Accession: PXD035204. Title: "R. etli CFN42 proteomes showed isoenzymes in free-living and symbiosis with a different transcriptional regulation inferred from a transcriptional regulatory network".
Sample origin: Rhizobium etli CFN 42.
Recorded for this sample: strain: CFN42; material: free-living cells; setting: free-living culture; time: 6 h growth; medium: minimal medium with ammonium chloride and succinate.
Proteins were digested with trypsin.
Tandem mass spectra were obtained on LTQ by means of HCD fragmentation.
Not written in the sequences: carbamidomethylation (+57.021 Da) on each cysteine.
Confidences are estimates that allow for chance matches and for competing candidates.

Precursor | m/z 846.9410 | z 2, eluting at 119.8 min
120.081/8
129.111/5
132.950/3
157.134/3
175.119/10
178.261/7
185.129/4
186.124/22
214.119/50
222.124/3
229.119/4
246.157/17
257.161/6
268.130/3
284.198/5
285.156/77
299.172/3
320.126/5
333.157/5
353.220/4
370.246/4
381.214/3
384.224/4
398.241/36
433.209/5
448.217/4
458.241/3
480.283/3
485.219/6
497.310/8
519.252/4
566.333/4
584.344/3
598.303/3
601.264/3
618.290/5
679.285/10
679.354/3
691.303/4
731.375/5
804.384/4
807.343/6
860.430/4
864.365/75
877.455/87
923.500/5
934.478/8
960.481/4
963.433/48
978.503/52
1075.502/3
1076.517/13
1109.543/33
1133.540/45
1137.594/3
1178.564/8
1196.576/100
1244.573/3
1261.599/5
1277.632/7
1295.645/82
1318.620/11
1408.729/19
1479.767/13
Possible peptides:
1. NVAIVSMTPTGNYAVR 0.99
Modifications: none | Elemental formula: C73H121N21O23S | Theoretical neutral mass: 1691.8665 Da | Organism: Rhizobium etli | Precursor neutral mass: 1691.867 Da | Residues whose order the peaks leave open: N1-V2, P9-T10, G11-V15
Identified fragments:
1196.576,y11
877.455,y8
1295.645,y12
285.156,b3
978.503,y9
214.119,b2
398.241,b4
1109.543,y10
186.124,a2
1408.729,y13
1479.767,y14
175.119,y1
497.310,b5
1178.564,y11-H2O
1277.632,y12-H2O
257.161,a3
320.126,int. SMT
284.198,int. VAI
731.375,y14-H2O²⁺
185.129,int. AI
860.430,y8-NH3
370.246,a4
566.333,b6-H2O
157.134,int. AI-CO
584.344,b6
381.214,b4-NH3
679.354,y6
268.130,b3-NH3
480.283,b5-NH3
Likely interfering peptide: LDFGQGLVGQCASDAR, 2+, precursor 847.40. Ions: b2 229.119, y2 246.157, b4 433.209, y4 448.217, y5 519.252, b6 618.290, y6 679.285, y7 807.343, y8 864.365, y9 963.433, y10 1076.517, y11 1133.540, y12 1261.599, y13 1318.620